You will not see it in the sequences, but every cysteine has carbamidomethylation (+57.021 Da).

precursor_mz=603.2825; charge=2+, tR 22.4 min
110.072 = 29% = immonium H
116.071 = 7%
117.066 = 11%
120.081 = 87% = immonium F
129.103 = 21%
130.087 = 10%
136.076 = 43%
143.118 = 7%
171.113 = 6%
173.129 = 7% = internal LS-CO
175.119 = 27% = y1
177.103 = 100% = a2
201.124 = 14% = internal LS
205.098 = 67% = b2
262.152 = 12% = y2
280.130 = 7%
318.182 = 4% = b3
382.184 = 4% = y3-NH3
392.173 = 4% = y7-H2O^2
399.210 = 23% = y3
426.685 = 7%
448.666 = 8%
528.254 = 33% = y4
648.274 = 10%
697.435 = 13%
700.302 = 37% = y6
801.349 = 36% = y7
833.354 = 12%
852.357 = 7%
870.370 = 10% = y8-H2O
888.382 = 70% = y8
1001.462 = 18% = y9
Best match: GFLSTGDEHSR
Probability correct: 0.99
Runners-up: -
Elemental formula: C50H76N16O19; Calculated monoisotopic mass: 1204.5473 Da; Mass error: +2.6 ppm; Intensity explained: 77%; Backbone bonds with an ion: 8 of 10; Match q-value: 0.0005; Observed mass: 1204.550 Da; Residues the ladder does not order: G1-F2, G6-D7

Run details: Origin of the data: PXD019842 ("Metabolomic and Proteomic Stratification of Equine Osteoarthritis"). The material is from Equus caballus. Sample conditions: material: synovial fluid; extract: native (no depletion). The digesting enzyme was trypsin. Instrument of acquisition: Q Exactive.